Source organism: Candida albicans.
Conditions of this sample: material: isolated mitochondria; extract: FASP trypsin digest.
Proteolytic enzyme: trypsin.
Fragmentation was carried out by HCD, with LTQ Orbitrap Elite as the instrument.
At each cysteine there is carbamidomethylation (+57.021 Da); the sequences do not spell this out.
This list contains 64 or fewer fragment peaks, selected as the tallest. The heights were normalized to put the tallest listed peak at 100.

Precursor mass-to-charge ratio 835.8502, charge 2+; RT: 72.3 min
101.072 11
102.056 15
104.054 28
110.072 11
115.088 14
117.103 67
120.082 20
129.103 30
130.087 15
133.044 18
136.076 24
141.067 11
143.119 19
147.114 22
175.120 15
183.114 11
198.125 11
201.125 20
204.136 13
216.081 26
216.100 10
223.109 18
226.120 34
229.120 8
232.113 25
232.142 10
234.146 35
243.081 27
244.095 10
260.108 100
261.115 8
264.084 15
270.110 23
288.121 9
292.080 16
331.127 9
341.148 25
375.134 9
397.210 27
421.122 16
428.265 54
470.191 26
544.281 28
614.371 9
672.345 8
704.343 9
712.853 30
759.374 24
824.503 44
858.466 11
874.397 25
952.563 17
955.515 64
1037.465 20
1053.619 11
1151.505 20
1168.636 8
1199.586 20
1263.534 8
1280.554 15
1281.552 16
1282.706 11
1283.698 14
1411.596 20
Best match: VCMENYDSQFYSK
Confidence: confident
Mods: only the fixed ones
Residues whose order the peaks leave open: V1-C2
Matched peaks: 101.072 [Imm-Q] | 102.056 [Imm-E] | 104.054 [Imm-M] | 120.082 [Imm-F] | 129.103 [y1-H2O] | 130.087 [y1-NH3] | 133.044 [Imm-C(cam)] | 136.076 [Imm-Y] | 147.114 [y1] | 232.113 [a2] | 234.146 [y2] | 260.108 [b2] | 331.127 [int DSQ] | 375.134 [int MEN] | 397.210 [y3] | 421.122 [int CME] | 544.281 [y4] | 672.345 [y5] | 759.374 [y6] | 874.397 [y7] | 1037.465 [y8] | 1151.505 [y9] | 1263.534 [y10-NH3] | 1280.554 [y10] | 1281.552 [y10 isotope] | 1411.596 [y11]
Probably mixed in: GTEVNDTGAPISVPVGR [z=2] - 175.120 [y1] | 232.142 [y2] | 288.121 [b3] | 428.265 [y4] | 824.503 [y8] | 952.563 [y10] | 1053.619 [y11] | 1168.636 [y12]